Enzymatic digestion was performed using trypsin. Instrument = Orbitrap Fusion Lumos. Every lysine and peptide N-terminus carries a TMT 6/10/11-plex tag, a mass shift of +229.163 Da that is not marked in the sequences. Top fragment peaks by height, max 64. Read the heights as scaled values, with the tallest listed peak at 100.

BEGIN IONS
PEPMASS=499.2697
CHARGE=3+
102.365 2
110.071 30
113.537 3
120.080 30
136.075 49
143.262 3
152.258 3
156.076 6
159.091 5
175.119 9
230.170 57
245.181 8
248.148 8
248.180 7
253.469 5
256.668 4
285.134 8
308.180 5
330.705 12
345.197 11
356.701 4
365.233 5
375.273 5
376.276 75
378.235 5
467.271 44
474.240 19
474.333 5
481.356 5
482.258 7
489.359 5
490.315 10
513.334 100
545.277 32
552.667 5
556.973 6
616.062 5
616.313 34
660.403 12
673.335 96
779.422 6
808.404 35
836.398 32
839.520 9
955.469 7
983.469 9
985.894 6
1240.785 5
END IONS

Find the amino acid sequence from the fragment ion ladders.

Precursor m/z 499.2697 at 3+ works out to 1494.787 Da neutral mass.

The y ions, taken from the C-terminus, build up from water plus a proton (19.018):
y1 376.276: +357.258 = K(+229.16)
y2 513.334: +137.058 = H
y3 660.403: +147.069 = F
Final y -> MH+: 835.39 = a gap of unknown composition

In the b series, reading runs from the N-terminus and begins at a proton (1.007):
b1 345.197: +344.190 = D with the terminal +229.16
b2 474.240: +129.043 = E
b3 545.277: +71.037 = A
b4 616.313: +71.036 = A
b5 673.335: +57.022 = G
b6 836.398: +163.063 = Y
b7 983.469: +147.071 = F
MH+ minus water minus the last b ion: 494.31 = tentatively H + K(+229.16), order unknown

The assignment is DEAAGYFHK, and calculation gives its mass as 1494.787 Da.

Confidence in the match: very strong, 99%
Interpreted peaks:
110.071	imm(H)
120.080	imm(F)
136.075	imm(Y)
230.170	whole tag
285.134	internal-FH
330.705	y(3)++
345.197	b(1)+
376.276	y(1)+
474.240	b(2)+
513.334	y(2)+
545.277	b(3)+
616.313	b(4)+
660.403	y(3)+
673.335	b(5)+
808.404	a(6)+
836.398	b(6)+
955.469	a(7)+
983.469	b(7)+